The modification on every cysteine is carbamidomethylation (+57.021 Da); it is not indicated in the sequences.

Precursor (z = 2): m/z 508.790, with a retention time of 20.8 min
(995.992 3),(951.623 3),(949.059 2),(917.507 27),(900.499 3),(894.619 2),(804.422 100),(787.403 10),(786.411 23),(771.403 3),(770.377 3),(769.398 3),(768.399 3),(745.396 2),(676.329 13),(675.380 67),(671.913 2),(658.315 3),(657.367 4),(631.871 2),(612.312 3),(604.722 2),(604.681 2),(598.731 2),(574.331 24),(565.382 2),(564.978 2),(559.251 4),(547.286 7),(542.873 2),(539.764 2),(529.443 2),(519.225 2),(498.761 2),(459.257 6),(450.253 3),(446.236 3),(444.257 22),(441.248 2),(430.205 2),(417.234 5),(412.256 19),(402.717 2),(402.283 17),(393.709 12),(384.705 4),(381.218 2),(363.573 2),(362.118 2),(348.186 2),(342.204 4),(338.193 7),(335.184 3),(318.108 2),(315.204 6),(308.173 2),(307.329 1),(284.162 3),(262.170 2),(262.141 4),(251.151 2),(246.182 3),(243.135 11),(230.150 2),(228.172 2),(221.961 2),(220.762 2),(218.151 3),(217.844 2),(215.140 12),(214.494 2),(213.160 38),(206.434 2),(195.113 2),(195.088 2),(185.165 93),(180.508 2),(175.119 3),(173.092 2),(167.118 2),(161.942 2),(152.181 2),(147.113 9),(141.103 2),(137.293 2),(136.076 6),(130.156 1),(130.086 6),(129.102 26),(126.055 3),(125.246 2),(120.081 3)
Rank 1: VLETGDRVK [99%]
Calculated monoisotopic mass: 1015.5662 Da | Intensity explained: 70% | From protein: Titin (TTN, Q8WZ42) | Residues: 14361-14369 | Protein's organism: Homo sapiens | Order not shown by the fragments: G5-D6
Fragment ions: y_7 at 804.422, a_2 at 185.165, y_6 at 675.380, b_2 at 213.160, y_8 at 917.507, y_1-H2O at 129.102, y_5 at 574.331, y_7-H2O at 786.411, y_3 at 402.283, internal-LE-CO at 215.140, y_7-H2O^2 at 393.709, internal-LE at 243.135, y_7-NH3 at 787.403, y_1 at 147.113, y_6^2 at 338.193, y_8^2 at 459.257, y_1-NH3 at 130.086, y_6-H2O at 657.367, b_3 at 342.204, b_7 at 771.403, y_8-H2O^2 at 450.253, y_2 at 246.182, internal-TGDR at 430.205, y_7^2 at 402.717, y_2-H2O at 228.172

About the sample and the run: This sample is of Homo sapiens origin. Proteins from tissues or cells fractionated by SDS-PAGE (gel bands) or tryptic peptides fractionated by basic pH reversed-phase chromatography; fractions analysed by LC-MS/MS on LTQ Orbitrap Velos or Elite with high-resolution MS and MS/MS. Sample conditions: clinical group: histologically normal; time: fetal; material: heart; extract: basic reversed-phase peptide fractionation; method: basic reversed-phase fractionation, LTQ Orbitrap Elite; fraction: 11. The digesting enzyme was trypsin. How were the ions fragmented? By HCD.